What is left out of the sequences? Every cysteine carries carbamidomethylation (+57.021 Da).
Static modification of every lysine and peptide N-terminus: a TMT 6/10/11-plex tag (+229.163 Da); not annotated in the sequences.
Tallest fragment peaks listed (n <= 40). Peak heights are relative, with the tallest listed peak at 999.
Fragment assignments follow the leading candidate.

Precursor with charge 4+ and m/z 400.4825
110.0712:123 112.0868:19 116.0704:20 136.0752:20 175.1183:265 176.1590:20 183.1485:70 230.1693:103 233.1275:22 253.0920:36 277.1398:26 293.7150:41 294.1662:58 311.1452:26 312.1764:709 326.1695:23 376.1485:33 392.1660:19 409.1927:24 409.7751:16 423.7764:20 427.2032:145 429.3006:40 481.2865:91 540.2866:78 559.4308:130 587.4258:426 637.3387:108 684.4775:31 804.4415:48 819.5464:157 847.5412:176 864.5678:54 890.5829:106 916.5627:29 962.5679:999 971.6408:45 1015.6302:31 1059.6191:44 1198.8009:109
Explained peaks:
175.1183: y1 +R
312.1764: y2 +H
427.2032: y3 +D
540.2866: y4 +L
637.3387: y5 +P
587.4258: b1 +K
684.4775: b2 +P
847.5412: b3 +Y
962.5679: b4 +D
1059.6191: b5 +P
294.1662: y2-18
409.1927: y3-18
559.4308: a1
819.5464: a3
253.0920: DH internal
326.1695: DPL internal
376.1485: PYD internal
110.0712: imm. H
112.0868: imm. R-17
136.0752: imm. Y
230.1693: tag ion
Putative peptide: KPYDPLDHR - very strong
Modifications: only the fixed ones
Molecular formula: C67[13C]8H117N17[15N]2O19
Theoretical neutral mass: 1597.8982 Da
Mass error: +1.7 ppm
Cleavages seen: 8 of 8
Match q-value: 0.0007
From protein: Dynein heavy chain tail domain-containing protein (NEMVEDRAFT_v1g40874, A7SWB5)
Taxon: Nematostella vectensis

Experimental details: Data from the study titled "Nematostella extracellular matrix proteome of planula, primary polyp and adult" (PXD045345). Sample from Nematostella vectensis. Proteolytic enzyme: trypsin. Instrument used: Q Exactive.